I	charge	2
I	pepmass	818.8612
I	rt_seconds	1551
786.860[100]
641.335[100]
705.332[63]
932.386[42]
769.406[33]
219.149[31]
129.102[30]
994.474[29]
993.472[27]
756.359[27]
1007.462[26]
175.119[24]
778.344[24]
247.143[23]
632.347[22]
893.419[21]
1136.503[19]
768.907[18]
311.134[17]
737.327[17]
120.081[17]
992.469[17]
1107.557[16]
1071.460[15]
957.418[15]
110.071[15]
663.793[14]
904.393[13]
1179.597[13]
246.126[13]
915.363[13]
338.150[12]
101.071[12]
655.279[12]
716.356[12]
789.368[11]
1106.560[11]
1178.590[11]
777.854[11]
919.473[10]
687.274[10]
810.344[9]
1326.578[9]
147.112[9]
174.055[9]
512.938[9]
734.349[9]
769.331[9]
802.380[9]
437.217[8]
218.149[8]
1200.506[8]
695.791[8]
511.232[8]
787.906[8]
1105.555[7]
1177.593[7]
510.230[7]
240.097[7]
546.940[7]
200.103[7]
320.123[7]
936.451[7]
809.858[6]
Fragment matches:
- 175.119: y1 +R
- 705.332: y6
- 957.418: y8 +HD
- 1071.460: y9 +N
- 1200.506: y10 +E
- 695.791: y11^2+ +W[Trp->Kynurenin]
- 769.331: y12^2+ +F
- 247.143: b2 +VF
- 437.217: b3 +W[Trp->Kynurenin]
- 932.386: b7
- 641.335: y6-CH4SO
- 756.359: y7-CH4SO
- 893.419: y8-CH4SO
- 1007.462: y9-CH4SO
- 1136.503: y10-CH4SO
- 1326.578: y11-CH4SO
- 663.793: y11-CH4SO^2+
- 687.274: y11-NH3^2+
- 737.327: y12-CH4SO^2+
- 915.363: b7-NH3
- 219.149: a2
- 904.393: a7
- 786.860: prec-CH4SO^2+
- 809.858: prec-H2O^2+
- 810.344: prec-NH3^2+
- 101.071: immonium Q
- 110.071: immonium H
- 120.081: immonium F
Peptide call: VFW[Trp->Kynurenin]ENHDPTQGM[Oxidation]R
Estimated probability: 85%
PTMs: oxidation to kynurenine on W3 and oxidation on M12
Chemical formula: C70H101N21O23S
Theoretical neutral mass: 1635.7100 Da
Taxon: Homo sapiens
Residues whose order the peaks leave open: H6-D7, P8-M12

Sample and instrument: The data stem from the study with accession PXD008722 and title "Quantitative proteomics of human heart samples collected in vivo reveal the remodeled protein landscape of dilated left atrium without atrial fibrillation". The sample originates from Homo sapiens. Experimental condition: material: right atrium biopsy; clinical group: mitral valve regurgitation; fraction: 11. Protein cleavage by trypsin. These are HCD spectra acquired on Q Exactive.